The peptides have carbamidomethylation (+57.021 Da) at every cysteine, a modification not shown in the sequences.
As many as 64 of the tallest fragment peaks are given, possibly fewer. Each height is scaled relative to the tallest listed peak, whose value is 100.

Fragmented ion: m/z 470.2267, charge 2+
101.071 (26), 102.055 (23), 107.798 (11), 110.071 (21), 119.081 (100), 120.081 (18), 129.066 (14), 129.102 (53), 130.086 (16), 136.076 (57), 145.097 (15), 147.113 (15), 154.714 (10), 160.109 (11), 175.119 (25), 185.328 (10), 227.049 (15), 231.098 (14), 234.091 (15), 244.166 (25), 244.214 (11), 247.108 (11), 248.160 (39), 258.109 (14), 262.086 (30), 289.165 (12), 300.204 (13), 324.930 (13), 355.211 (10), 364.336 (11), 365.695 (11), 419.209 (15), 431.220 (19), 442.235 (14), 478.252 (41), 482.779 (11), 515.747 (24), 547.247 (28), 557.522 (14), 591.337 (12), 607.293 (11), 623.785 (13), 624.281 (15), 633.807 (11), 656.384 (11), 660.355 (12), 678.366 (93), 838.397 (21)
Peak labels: 102.055 imm E; 129.102 y1-H2O; 130.086 y1-NH3; 147.113 y1; 234.091 a2; 248.160 y2; 262.086 b2; 478.252 y4; 591.337 y5; 660.355 y6-H2O; 678.366 y6; 838.397 y7
Likeliest peptide: TCSLTETK
Posterior probability: 0.99
Calculated mass: 938.4379 Da
Mass error: +1.0 ppm
Bonds covered: 6 of 7
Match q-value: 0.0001

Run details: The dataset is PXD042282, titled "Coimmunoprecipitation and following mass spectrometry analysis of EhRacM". This sample is of Entamoeba histolytica HM-1:IMSS origin. The sample: strain: HM-1:IMSS; material: trophozoites; genotype: HA-EhRacM overexpression; treatment: DSP crosslinking; medium: BIS medium; extract: anti-HA co-immunoprecipitation eluate. Proteins were cut into peptides with trypsin. Source instrument: Orbitrap Fusion Lumos.